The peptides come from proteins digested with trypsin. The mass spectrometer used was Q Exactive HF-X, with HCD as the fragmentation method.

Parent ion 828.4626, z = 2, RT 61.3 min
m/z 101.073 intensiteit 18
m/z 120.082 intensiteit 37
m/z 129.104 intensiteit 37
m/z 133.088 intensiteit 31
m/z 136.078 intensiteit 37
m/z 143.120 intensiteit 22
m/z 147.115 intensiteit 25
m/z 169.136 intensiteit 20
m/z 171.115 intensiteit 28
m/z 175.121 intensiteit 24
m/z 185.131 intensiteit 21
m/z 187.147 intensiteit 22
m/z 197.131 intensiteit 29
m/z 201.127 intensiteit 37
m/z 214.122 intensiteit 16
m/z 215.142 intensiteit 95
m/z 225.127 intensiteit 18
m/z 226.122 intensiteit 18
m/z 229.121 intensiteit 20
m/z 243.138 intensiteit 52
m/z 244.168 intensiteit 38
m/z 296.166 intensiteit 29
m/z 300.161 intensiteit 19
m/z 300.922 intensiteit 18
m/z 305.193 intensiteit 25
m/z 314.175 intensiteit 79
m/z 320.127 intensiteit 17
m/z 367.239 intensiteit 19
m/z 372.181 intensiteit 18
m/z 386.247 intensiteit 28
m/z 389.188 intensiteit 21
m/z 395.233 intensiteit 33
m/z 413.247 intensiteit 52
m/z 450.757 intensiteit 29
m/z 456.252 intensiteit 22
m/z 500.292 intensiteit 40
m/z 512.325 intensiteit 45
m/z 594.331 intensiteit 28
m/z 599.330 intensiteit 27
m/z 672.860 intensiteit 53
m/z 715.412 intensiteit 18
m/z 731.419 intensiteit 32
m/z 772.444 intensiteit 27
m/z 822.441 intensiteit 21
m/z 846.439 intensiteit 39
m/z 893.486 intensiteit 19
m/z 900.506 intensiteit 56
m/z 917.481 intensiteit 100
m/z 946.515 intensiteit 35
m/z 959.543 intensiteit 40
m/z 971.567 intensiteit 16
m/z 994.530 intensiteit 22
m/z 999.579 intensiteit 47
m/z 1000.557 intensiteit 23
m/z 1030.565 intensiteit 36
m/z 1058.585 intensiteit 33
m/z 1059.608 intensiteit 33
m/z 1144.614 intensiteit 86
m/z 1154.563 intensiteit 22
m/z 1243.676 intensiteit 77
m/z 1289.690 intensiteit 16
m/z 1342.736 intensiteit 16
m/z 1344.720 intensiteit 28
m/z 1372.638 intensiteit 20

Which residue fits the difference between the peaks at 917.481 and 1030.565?
The gap equals 113.084 and corresponds to leucine or isoleucine (L/I), which has a residue mass of 113.084.

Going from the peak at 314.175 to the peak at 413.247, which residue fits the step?
The spacing comes out at 99.072. That corresponds to valine (V), residue mass 99.068.

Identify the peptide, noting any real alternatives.
EIAVVNIADSVEAAVR
ID confidence: 99%

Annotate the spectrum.
y1 (175.121) | a2 (215.142) | b2-18 (225.127) | b2 (243.138) | b3-18 (296.166) | int. IAD (300.161) | b3 (314.175) | b4-18 (395.233) | b4 (413.247) | y7 (731.419) | y8 (846.439) | y9 (917.481) | b10-18 (994.530) | y10 (1030.565) | y11 (1144.614) | y12 (1243.676) | y13 (1342.736)
Looks chimeric with: RLELPYQVLSMC(cam)TADLGFTAAK (3+), giving y1 (147.115) | b4 (512.325) | y6 (594.331) | b6 (772.444) | y9 (893.486) | b7 (900.506) | b8 (999.579) | y11 (1154.563) | y13 (1372.638)